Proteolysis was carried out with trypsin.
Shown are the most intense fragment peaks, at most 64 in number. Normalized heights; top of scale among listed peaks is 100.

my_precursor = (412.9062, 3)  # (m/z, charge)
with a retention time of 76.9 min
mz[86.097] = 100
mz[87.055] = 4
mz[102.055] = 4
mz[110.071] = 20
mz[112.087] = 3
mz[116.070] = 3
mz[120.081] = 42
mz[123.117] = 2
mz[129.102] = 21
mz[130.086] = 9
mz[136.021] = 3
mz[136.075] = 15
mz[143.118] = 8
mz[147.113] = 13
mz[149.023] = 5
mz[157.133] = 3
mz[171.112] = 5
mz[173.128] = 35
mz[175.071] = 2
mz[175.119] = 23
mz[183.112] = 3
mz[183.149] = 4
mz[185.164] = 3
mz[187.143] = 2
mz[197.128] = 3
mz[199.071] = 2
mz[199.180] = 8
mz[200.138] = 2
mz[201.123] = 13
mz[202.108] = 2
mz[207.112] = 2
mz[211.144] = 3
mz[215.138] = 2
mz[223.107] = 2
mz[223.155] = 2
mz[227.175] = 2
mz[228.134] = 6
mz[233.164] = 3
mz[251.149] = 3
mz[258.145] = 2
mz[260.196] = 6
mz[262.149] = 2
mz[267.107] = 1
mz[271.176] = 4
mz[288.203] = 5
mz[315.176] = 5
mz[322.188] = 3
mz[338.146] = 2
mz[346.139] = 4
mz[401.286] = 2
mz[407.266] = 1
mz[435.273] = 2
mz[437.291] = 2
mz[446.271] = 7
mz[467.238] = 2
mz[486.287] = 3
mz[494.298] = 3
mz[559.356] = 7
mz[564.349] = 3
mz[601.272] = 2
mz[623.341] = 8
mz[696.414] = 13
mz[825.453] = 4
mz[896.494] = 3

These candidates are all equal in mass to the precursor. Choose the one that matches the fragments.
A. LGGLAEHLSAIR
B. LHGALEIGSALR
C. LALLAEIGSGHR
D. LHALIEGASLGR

A. Matched b and y ions per candidate: 9 for A, 4 for B, 1 for C and 4 for D.

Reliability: high
Fragment assignments: 175.119 = y1; 288.203 = y2; 446.271 = y4; 559.356 = y5; 696.414 = y6; 825.453 = y7; 896.494 = y8; 171.112 = b2; 228.134 = b3; 271.176 = y2-NH3; 143.118 = a2; 200.138 = a3; 173.128 = internal-LS-CO; 183.112 = internal-LS-H2O; 201.123 = internal-LS; 223.155 = internal-HL-CO; 251.149 = internal-HL; 267.107 = internal-EH; 338.146 = internal-AEH; 86.097 = imm. L/I; 102.055 = imm. E; 110.071 = imm. H; 112.087 = imm. R-NH3